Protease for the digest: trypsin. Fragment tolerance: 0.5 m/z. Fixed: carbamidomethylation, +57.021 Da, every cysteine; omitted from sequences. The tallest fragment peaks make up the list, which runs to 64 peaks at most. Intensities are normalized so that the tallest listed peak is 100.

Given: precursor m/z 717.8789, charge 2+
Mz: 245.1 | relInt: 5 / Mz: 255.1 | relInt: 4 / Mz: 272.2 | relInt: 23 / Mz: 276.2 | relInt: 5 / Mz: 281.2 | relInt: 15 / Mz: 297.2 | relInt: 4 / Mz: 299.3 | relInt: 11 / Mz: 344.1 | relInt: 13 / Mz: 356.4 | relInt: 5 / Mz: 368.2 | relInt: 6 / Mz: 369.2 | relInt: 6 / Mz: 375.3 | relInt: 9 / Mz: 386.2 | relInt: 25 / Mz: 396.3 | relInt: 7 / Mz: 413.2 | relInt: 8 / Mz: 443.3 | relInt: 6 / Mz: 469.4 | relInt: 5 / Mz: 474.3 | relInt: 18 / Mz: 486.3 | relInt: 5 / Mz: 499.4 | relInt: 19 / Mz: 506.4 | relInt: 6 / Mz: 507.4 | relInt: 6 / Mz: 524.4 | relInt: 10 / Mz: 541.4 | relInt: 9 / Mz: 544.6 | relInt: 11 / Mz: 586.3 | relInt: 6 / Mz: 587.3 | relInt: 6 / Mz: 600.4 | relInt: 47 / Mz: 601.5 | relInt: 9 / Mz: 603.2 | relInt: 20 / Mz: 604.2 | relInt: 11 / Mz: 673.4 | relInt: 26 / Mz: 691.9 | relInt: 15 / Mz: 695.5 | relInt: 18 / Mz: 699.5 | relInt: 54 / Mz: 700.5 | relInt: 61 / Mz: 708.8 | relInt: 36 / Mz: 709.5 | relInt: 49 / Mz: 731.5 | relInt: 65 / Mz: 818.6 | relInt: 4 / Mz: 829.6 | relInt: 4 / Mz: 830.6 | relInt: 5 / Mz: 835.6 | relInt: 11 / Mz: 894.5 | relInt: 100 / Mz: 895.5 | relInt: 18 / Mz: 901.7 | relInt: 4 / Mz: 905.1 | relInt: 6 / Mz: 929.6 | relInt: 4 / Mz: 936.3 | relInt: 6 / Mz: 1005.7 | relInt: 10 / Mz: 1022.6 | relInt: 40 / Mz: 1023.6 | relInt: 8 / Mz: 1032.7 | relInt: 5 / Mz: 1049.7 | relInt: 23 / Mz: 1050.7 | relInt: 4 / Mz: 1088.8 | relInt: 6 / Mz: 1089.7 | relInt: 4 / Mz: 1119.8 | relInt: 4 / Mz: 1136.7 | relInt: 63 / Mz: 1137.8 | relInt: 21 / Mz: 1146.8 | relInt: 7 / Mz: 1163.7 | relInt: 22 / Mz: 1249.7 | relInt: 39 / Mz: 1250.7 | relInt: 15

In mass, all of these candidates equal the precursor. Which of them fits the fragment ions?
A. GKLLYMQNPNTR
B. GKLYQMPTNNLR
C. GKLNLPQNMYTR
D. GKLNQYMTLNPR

Selected: D, GKLNQYMTLNPR. Matched fragment ions of the b and y series: 7 for A, 4 for B, 6 for C and 16 for D.

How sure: 99%
Peak assignments: 894.5 is y7; 731.5 is y6; 1136.7 is y9; 600.4 is y5; 1022.6 is y8; 1249.7 is y10; 708.8 is precursor-H2O^2; 386.2 is y3; 1049.7 is b9; 272.2 is y2; 1163.7 is b10; 1137.8 is y9 13C; 499.4 is y4; 895.5 is y7 13C; 281.2 is b3-H2O; 1250.7 is y10 13C; 835.6 is b7; 299.3 is b3; 524.4 is b5-NH3; 601.5 is y5 13C; 541.4 is b5; 1023.6 is y8 13C; 396.3 is b4-NH3; 1146.8 is b10-NH3; 369.2 is y3-NH3; 368.2 is y3-H2O; 1032.7 is b9-NH3; 1050.7 is b9 13C; 818.6 is b7-NH3